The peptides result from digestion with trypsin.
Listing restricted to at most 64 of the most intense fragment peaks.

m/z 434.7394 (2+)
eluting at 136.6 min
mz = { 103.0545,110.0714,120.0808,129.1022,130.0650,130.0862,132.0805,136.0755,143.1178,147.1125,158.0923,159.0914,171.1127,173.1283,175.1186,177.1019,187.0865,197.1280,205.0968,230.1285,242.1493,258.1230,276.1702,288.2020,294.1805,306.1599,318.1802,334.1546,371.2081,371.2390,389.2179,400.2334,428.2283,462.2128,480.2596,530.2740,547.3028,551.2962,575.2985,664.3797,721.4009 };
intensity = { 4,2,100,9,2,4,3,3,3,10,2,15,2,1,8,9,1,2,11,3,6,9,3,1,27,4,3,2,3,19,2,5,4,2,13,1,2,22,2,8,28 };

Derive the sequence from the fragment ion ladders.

The precursor ion at m/z 434.7394 carries charge 2+, so its neutral mass is 867.464 Da.

y series from the C-terminal end, starting value H2O + H+ (19.018):
y1 147.1125: +128.0947 = K
y2 294.1805: +147.0680 = F
y3 480.2596: +186.0791 = W
y4 551.2962: +71.0366 = A
y5 664.3797: +113.0835 = L/I
y6 721.4009: +57.0212 = G
From the last y ion up to MH+: 147.07 = F

From a start of one proton (1.007), the b ions read from the N-terminal end:
b2 205.0968: +204.0895 = a mass that would fit F + G
b3 318.1802: +113.0834 = L/I
b4 389.2179: +71.0377 = A
b5 575.2985: +186.0806 = W
Final b -> MH+ less water: 275.16 = a mass that would fit F + K

For the matched peptide, FGIAWFK, the calculated mass is 867.464 Da. Note that the steps do not separate L from I.

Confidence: confident
Peak labels: y1 at 147.1125; y2 at 294.1805; y3 at 480.2596; y4 at 551.2962; y5 at 664.3797; y6 at 721.4009; b2 at 205.0968; b3 at 318.1802; b4 at 389.2179; b5 at 575.2985; y1-H2O at 129.1022; y1-NH3 at 130.0862; y2-H2O at 276.1702; b2-H2O at 187.0865; b4-H2O at 371.2081; a2 at 177.1019; a5 at 547.3028; int(GI-CO) at 143.1178; int(GI) at 171.1127; int(AW-CO) at 230.1285; int(GIA) at 242.1493; int(AW) at 258.1230; int(WF-CO) at 306.1599; int(WF) at 334.1546; int(GIAW) at 428.2283; immonium F at 120.0808; immonium W at 159.0914